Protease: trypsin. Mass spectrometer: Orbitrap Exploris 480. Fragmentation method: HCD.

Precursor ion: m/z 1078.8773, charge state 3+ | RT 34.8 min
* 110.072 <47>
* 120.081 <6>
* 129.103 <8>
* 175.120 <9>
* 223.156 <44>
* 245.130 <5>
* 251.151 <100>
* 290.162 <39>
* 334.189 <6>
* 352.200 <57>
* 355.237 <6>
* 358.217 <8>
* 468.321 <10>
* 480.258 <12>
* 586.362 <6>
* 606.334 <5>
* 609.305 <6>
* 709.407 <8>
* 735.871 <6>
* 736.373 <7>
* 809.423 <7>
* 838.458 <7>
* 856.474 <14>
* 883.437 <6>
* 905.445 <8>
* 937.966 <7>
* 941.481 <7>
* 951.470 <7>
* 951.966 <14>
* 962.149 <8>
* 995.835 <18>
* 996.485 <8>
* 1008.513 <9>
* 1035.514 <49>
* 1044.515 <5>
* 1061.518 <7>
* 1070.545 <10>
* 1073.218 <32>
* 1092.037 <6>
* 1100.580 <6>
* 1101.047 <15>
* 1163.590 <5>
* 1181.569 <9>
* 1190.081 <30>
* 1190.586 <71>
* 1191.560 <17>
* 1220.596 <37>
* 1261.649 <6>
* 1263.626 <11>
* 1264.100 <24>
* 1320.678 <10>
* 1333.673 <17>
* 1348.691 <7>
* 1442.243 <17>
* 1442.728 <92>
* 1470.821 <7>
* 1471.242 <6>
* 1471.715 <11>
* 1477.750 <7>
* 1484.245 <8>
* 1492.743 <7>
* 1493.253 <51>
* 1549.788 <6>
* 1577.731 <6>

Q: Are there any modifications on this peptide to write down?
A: No modifications to list.

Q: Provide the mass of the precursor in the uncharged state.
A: 3233.610 Da, calculated as (m/z − 1.00728) × 3.

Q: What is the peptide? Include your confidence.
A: HLTPFLFPGHSYGFYHLGQPETVEGFTR [very high, 99%]

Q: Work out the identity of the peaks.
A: imm H = 110.072 | imm F = 120.081 | y1 = 175.120 | a2 = 223.156 | internal-PF = 245.130 | b2 = 251.151 | b3-H2O = 334.189 | b3 = 352.200 | internal-PFL = 358.217 | y4 = 480.258 | y5 = 609.305 | b6 = 709.407 | y13++ = 735.871 | y13++ isotope = 736.373 | y7 = 809.423 | b7-H2O = 838.458 | b7 = 856.474 | b16++ = 951.470 | b16++ isotope = 951.966 | y9 = 1035.514 | y18++ = 1044.515 | b19-NH3++ = 1092.037 | y10 = 1163.590 | y21-NH3++ = 1181.569 | y21++ = 1190.081 | y21++ isotope = 1190.586 | y11 = 1220.596 | b22++ = 1264.100 | y12 = 1333.673 | b26-NH3++ = 1471.715 | y26++ = 1492.743

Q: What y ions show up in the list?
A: y1, y4, y5, y7, y9, y10, y11, y12, y13, y18, y21 and y26.

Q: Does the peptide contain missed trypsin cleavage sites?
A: Count: 0.

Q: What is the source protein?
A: Peptidase, M16 family (DVU_1430, Q72C54, Nitratidesulfovibrio vulgaris), residues 607 to 634.

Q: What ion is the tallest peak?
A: m/z 251.151 corresponds to b2, i.e. the first 2 residues (HL), charge 1+.